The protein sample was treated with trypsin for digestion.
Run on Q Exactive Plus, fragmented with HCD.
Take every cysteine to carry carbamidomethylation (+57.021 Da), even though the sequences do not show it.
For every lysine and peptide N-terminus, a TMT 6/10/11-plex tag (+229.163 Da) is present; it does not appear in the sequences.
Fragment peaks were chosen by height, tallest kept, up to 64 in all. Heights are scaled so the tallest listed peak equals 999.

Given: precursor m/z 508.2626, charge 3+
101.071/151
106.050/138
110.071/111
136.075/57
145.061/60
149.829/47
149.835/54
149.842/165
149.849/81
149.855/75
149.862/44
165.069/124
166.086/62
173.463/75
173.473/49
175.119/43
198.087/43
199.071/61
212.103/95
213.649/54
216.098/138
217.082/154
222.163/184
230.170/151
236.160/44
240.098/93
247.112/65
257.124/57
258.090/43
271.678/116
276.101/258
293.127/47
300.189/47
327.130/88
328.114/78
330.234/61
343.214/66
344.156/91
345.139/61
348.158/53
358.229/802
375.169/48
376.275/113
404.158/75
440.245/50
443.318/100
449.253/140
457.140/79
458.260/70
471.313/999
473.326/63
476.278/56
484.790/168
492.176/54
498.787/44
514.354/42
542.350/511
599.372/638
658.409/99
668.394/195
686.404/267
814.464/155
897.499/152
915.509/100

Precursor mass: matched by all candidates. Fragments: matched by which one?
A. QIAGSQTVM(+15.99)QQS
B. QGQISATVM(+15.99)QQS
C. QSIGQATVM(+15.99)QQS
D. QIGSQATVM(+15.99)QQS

Answer: A
Matched b and y ions per candidate: 8 for A, 4 for B, 4 for C and 5 for D.

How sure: near certain
Fragment ions:
101.071,Q immonium
106.050,y1
145.061,internal GS
216.098,y2-H2O
217.082,y2-NH3
230.170,cleaved tag
247.112,internal VM(+15.99)
257.124,internal QQ
276.101,internal M(+15.99)Q
330.234,a1
344.156,y3-H2O
345.139,y3-NH3
348.158,internal TVM(+15.99)
358.229,b1
375.169,internal VM(+15.99)Q
404.158,internal M(+15.99)QQ
443.318,a2
471.313,b2
492.176,y4-NH3
514.354,a3
542.350,b3
599.372,b4
658.409,a5
668.394,b5-H2O
686.404,b5
814.464,b6
897.499,b7-H2O
915.509,b7